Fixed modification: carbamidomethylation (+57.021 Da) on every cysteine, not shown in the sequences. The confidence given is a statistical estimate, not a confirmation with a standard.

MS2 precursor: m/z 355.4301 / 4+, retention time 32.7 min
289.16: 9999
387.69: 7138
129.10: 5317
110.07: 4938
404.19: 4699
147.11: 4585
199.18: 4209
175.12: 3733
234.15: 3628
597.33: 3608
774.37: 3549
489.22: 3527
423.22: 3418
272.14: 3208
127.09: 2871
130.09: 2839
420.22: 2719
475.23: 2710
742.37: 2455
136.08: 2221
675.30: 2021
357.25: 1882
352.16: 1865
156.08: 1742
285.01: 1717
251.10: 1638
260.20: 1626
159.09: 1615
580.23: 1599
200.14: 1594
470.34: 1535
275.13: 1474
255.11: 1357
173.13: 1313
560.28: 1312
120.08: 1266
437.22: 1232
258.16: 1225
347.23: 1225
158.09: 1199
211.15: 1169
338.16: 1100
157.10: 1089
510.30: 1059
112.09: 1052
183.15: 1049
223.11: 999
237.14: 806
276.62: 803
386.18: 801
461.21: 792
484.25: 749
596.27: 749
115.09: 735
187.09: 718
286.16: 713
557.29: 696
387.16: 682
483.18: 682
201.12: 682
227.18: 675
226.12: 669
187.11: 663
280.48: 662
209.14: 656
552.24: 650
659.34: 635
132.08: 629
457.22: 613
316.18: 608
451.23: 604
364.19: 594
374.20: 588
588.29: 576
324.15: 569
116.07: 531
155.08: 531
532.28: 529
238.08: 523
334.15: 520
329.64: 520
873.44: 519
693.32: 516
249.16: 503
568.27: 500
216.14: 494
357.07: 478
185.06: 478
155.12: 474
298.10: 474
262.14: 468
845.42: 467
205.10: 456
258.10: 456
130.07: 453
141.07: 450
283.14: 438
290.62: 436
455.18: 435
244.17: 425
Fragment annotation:
  110.07 immonium H
  112.09 immonium R-NH3
  158.09 y1-NH3+
  159.09 immonium W
  175.12 y1+
  258.16 a2+
  272.14 y2-NH3+
  286.16 b2+
  289.16 y2+
  352.16 internal HVD
  374.20 internal HHV
  386.18 y3-H2O+
  387.16 y3-NH3+
  387.69 b6++
  404.19 y3+
  437.22 b7++
  451.23 internal HVDV
  457.22 y4-H2O+
  461.21 internal WHH
  475.23 y4+
  489.22 internal HHVD
  532.28 a4+
  560.28 b4+
  659.34 b5+
  774.37 b6+
  873.44 b7+
Best candidate: VWHHVDVAADNR (confidence 99%)
Modifications: none; Chemical formula: C62H91N21O18; Calculated monoisotopic mass: 1417.6851 Da; Precursor error: +4.4 ppm; Share of listed intensity explained: 40%; Protein: Large ribosomal subunit protein uL13m (CAALFM_C101580WA, Q5A8Y6); Protein positions: 15-26; Protein's organism: Candida albicans; Observed mass: 1417.691 Da; Order taken from the database: V1-W2

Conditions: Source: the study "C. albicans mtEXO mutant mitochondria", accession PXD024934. The sample was taken from Candida albicans. Sample details: material: isolated mitochondria; extract: FASP trypsin digest. Protease: trypsin. Fragmentation was carried out by HCD, with LTQ Orbitrap Elite as the instrument.